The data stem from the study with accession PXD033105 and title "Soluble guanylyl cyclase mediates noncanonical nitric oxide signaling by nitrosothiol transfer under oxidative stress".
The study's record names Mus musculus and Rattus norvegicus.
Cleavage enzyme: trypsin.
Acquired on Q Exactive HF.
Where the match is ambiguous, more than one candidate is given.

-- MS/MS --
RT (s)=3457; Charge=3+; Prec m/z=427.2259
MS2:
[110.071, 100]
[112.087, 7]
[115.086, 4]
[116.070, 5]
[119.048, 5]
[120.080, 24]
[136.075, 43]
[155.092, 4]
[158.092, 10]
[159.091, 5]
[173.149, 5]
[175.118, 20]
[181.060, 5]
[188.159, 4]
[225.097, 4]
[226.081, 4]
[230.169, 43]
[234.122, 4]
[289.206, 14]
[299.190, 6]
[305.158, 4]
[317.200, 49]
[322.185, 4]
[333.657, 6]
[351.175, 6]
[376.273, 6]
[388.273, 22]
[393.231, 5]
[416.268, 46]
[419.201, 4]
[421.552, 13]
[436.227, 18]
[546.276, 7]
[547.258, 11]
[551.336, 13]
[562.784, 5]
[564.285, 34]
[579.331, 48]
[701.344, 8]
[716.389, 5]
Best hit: [TMT6plex]-SVYHQNFR [0.99]
Bond coverage: 7 of 7
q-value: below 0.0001
Residues the ladder does not order: none
Identified fragments:
- 175.118: y1
- 322.185: y2
- 436.227: y3
- 564.285: y4
- 701.344: y5
- 351.175: y5 2+
- 317.200: b1
- 416.268: b2
- 579.331: b3
- 716.389: b4
- 158.092: y1-NH3
- 305.158: y2-NH3
- 419.201: y3-NH3
- 546.276: y4-H2O
- 547.258: y4-NH3
- 289.206: a1
- 388.273: a2
- 551.336: a3
- 421.552: precursor-NH3 3+
- 110.071: immonium H
- 112.087: immonium R-NH3
- 120.080: immonium F
- 136.075: immonium Y
- 230.169: whole tag